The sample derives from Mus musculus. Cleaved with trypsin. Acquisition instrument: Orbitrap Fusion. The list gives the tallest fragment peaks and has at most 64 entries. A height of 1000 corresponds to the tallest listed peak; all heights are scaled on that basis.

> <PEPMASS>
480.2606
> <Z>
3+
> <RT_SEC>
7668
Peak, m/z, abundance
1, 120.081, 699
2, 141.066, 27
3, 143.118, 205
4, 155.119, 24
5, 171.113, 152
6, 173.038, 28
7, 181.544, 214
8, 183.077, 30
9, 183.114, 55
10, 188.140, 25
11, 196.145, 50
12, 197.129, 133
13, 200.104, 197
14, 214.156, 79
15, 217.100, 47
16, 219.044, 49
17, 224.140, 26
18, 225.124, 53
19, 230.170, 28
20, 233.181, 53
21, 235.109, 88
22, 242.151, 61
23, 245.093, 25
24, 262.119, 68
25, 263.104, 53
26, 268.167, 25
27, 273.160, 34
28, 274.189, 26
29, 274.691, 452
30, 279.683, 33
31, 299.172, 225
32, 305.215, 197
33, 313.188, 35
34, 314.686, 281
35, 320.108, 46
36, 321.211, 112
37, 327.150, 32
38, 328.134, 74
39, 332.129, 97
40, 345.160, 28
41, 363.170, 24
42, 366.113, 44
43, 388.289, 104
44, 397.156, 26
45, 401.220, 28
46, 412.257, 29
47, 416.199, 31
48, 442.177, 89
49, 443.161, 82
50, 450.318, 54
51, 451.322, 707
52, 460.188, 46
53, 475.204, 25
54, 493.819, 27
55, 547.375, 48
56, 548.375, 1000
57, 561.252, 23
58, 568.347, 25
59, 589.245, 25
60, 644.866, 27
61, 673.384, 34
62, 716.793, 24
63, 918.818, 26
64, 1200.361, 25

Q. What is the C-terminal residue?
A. Lysine (K)

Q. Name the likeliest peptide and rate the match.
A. VAQLCDFNPK(+304.21) 0.98

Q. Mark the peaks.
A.
immonium F	120.081
a2	143.118
b2	171.113
internal AQ	200.104
internal QL-CO	214.156
internal LC	217.100
internal CD	219.044
internal DF-CO	235.109
internal QL	242.151
internal FN	262.119
internal DF	263.104
y2^2	274.691
b3	299.172
whole tag	305.215
internal AQL	313.188
internal LCD	332.129
internal QLC	345.160
internal CDF	366.113
b4	412.257
internal AQLC	416.199
y1	451.322
internal QLCD	460.188
y2	548.375

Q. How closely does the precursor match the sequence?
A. The error is -0.8 ppm relative to the theoretical m/z of 480.2610.

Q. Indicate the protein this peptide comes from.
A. Clathrin light chain B (Cltb, Q6IRU5), residues 195 to 204.

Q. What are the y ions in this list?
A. y1 and y2.

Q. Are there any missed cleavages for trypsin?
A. The peptide contains none.